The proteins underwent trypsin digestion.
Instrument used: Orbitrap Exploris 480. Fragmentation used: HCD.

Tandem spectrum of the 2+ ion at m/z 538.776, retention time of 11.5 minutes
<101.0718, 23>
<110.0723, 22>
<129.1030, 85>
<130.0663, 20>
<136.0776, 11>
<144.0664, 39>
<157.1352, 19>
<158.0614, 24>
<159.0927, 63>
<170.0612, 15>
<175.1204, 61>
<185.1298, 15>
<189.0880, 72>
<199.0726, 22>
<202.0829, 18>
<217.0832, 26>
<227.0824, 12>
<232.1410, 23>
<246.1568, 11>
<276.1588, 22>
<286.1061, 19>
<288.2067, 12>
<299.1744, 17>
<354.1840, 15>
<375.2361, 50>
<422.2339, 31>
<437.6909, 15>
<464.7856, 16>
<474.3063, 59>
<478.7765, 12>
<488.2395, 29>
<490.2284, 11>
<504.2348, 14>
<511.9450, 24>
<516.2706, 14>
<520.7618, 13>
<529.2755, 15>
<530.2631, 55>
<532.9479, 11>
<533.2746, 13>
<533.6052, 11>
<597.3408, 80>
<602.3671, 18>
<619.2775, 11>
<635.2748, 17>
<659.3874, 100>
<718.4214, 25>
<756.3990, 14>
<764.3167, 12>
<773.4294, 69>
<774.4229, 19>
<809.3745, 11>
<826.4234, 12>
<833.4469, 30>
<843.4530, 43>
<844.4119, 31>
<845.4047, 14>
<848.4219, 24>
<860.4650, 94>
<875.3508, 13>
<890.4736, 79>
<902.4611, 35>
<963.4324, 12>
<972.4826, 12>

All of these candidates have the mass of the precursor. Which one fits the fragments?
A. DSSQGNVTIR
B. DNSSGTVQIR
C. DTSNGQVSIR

Option C, DTSNGQVSIR. The counts of b and y ions that match are 4 for A, 2 for B and 9 for C.

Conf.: very strong
Labelled peaks:
101.07	imm(Q)
175.12	y1
189.09	a2
199.07	b2-H2O
217.08	b2
286.11	b3-H2O
288.21	y2
375.24	y3
474.31	y4
530.26	prec-NH3(2+)
602.37	y5
659.39	y6
756.40	y7-NH3
773.43	y7
860.47	y8